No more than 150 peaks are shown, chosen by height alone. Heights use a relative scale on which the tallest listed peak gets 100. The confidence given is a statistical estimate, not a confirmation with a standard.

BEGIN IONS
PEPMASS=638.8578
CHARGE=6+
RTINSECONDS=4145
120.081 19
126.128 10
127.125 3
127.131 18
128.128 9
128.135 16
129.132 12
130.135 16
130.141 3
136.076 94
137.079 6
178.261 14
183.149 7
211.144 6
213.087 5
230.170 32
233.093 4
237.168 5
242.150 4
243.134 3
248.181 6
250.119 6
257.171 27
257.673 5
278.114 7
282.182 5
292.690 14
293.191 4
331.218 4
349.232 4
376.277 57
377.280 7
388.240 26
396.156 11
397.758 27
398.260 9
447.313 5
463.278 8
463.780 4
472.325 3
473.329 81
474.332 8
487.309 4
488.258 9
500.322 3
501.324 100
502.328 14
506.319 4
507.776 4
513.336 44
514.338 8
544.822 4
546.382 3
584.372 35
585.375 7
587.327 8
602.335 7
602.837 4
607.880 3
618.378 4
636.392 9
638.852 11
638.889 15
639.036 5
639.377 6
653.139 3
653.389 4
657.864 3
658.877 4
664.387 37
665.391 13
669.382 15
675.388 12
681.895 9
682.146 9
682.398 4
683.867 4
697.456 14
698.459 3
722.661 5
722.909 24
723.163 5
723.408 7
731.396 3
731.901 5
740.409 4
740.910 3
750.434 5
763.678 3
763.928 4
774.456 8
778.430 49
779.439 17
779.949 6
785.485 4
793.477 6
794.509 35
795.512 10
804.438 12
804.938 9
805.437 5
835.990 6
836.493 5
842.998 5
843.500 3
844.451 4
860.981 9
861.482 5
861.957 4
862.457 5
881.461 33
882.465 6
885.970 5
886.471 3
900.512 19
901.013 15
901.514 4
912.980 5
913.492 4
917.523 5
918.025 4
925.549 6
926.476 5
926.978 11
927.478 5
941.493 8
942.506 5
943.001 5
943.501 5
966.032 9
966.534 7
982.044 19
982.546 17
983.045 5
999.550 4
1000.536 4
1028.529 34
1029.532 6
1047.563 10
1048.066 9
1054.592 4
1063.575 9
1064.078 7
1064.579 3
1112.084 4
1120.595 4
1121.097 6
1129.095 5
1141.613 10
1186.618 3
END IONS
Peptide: [TMT6plex]-TGLYNYYDDEK[TMT6plex]EK[TMT6plex]LQILEMPLAHK[TMT6plex]
Reliability: 99%
Theoretical neutral mass: 3827.0991 Da
Mass error: +1.1 ppm
Share of listed intensity explained: 58%
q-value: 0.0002
Residues the ladder does not order: Y7-L17
Peak assignments: 126.128 [reporter ion], 127.125 [reporter ion], 127.131 [reporter ion], 128.128 [reporter ion], 128.135 [reporter ion], 129.132 [reporter ion], 130.135 [reporter ion], 130.141 [reporter ion], 136.076 [Y immonium], 137.079 [Y immonium+i], 183.149 [int. PL-CO], 211.144 [int. PL], 230.170 [intact tag], 242.150 [int. LQ], 243.134 [int. LE], 250.119 [int. YN-CO], 257.171 [y2²⁺], 257.673 [y2²⁺+i], 278.114 [int. YN], 282.182 [int. PLA], 292.690 [y3²⁺], 293.191 [y3²⁺+i], 331.218 [b1], 349.232 [y4²⁺], 376.277 [y1], 377.280 [y1+i], 388.240 [b2], 397.758 [y5²⁺], 398.260 [y5²⁺+i], 463.278 [y6²⁺], 463.780 [y6²⁺+i], 473.329 [a3], 474.332 [a3+i], 487.309 [int. EK[TMT6plex]], 501.324 [b3], 502.328 [b3+i], 513.336 [y2], 514.338 [y2+i], 584.372 [y3], 585.375 [y3+i], 602.335 [int. DEK[TMT6plex]], 636.392 [a4], 664.387 [b4], 665.391 [b4+i], 697.456 [y4], 698.459 [y4+i], 750.434 [a5], 778.430 [b5], 779.439 [b5+i], 794.509 [y5], 795.512 [y5+i], 925.549 [y6], 941.493 [b6], 1054.592 [y7]

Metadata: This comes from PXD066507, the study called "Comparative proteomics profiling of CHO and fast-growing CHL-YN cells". The origin of the sample is Cricetulus griseus. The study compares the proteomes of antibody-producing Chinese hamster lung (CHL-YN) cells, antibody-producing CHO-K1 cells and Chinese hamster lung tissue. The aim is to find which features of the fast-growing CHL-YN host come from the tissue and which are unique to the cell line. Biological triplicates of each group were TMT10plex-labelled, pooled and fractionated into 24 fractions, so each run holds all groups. Conditions of this sample: tmt channels: CHO-K1-IgG cells, CHL-YN-IgG cells, lung tissue (triplicates); fraction: 12. The proteins were cleaved with trypsin. Run on Orbitrap Fusion Lumos, fragmented with HCD.